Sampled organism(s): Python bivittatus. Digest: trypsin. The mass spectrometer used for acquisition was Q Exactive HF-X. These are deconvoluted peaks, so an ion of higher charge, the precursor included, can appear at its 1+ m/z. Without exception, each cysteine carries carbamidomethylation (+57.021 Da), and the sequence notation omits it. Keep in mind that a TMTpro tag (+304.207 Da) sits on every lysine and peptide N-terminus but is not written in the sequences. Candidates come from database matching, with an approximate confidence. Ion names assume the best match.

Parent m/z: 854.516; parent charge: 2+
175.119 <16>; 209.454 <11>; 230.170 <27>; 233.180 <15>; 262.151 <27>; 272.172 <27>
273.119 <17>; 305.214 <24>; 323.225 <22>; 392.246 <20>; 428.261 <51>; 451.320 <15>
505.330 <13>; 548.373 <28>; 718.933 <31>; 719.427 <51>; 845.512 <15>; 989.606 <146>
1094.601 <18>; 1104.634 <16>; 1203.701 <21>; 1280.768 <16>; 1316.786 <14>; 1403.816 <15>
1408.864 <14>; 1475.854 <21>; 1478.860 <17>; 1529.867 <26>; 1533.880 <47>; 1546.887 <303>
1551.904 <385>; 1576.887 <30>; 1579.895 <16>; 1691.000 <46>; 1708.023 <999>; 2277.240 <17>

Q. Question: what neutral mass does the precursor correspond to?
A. It comes to 1707.017 Da, via (m/z − 1.00728) × 2.

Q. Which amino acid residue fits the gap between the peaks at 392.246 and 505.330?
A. They sit 113.084 apart, and that matches leucine or isoleucine (L/I) (residue mass 113.084).

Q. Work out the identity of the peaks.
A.
* 175.12 = y1
* 272.17 = y2
* 305.21 = intact tag
* 392.25 = b1
* 428.26 = y4
* 505.33 = b2
* 718.93 = b8++
* 719.43 = b4
* 845.51 = precursor-H2O++
* 989.61 = y6
* 1104.63 = y7
* 1203.70 = y8
* 1280.77 = b6
* 1316.79 = y9
* 1708.02 = precursor

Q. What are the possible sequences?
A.
  SIVDKEGVPR, 0.99

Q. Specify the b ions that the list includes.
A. b1, b2, b4, b6 and b8.